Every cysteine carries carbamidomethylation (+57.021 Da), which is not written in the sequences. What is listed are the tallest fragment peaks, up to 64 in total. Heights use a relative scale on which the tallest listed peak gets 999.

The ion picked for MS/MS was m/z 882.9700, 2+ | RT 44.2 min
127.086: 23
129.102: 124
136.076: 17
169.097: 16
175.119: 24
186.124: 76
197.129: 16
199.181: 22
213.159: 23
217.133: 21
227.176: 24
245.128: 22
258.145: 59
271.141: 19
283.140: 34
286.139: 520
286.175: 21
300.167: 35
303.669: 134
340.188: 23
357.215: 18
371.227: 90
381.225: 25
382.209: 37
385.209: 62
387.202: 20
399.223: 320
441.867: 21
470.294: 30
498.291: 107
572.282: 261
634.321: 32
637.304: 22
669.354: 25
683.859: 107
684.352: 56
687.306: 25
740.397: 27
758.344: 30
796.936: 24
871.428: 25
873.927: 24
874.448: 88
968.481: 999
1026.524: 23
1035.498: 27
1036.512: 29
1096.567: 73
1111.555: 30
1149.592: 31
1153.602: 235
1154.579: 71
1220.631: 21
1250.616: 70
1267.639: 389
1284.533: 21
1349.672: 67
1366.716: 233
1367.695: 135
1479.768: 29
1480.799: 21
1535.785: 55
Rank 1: GDIIVNGKPIADYFSR
How sure: 99%
Formula: C80H125N21O24; Mass error: +2.7 ppm; Matched intensity: 77%; Cleavages seen: 12 of 15; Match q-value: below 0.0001; Protein: Small ribosomal subunit protein uS9 (rpsI, A0A081UZZ0); Measured neutral mass: 1763.925 Da; Order taken from the database: G1-D2, Y13-S15
Assignments:
136.076: Imm-Y
175.119: y(1)
186.124: internal GK
199.181: internal II-CO
213.159: internal IV
227.176: internal II
258.145: a(3)
271.141: internal VNG
286.139: b(3)
300.167: internal NGK
371.227: a(4)
399.223: b(4)
470.294: a(5)
498.291: b(5)
572.282: y(4)
634.321: y(11)^2+
669.354: b(7)
683.859: y(12)^2+
687.306: y(5)
740.397: y(13)^2+
758.344: y(6)
796.936: y(14)^2+
871.428: y(7)
874.448: p-NH3^2+
968.481: y(8)
1096.567: y(9)
1153.602: y(10)
1250.616: y(11)-NH3
1267.639: y(11)
1349.672: y(12)-NH3
1366.716: y(12)

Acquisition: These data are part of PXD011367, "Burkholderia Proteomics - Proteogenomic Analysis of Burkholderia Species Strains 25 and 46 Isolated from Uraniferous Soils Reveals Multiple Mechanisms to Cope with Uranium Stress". In terms of species, the sample is from Burkholderia sp. H5.7(2011). The sample: strain: SRS-46; genome: SAMN08567954; material: cells; treatment: untreated (no uranium); dose: 0 µM uranium; time: 1 day; medium: 4 M medium with 0.04% yeast extract. Peptides were generated by digestion with trypsin. Instrument for these spectra: Q Exactive.